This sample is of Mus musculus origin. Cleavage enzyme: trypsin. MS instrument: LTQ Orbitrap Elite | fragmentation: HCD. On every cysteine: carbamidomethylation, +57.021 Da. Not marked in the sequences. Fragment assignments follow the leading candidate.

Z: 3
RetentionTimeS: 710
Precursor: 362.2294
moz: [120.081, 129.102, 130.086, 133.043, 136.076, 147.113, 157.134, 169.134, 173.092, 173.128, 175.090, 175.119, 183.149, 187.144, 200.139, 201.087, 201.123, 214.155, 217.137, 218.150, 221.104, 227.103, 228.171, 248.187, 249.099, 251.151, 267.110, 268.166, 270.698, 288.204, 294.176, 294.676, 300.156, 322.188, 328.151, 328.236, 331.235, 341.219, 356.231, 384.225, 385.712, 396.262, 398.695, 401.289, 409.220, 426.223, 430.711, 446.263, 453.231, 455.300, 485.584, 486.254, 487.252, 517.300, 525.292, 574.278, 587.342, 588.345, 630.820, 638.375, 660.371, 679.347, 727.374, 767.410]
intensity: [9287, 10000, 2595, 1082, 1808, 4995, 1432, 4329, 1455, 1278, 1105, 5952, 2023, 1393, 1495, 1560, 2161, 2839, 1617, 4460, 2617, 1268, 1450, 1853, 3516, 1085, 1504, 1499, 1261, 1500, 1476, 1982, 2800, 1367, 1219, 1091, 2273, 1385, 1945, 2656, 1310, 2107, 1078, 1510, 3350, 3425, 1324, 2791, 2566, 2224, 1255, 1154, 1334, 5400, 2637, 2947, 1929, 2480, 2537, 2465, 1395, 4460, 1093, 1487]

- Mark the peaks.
  129.102 -> y1-H2O, 517.300 -> y5, 147.113 -> y1, 218.150 -> y2, 300.156 -> internal LAD, 446.263 -> y4, 130.086 -> y1-NH3, 331.235 -> y3, 455.300 -> b4, 201.123 -> y2-NH3, 356.231 -> b3, 200.139 -> y2-H2O, 228.171 -> b2, 341.219 -> internal QVL, 328.236 -> a3

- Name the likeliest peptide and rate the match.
  VKQVLADIAK 0.99

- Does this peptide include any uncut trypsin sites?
  The sequence shows 1: after K2.

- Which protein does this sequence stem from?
  La-related protein 7 (Larp7, Q05CL8), residues 25 to 34.

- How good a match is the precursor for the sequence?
  +1.1 ppm, based on a calculated m/z of 362.2290.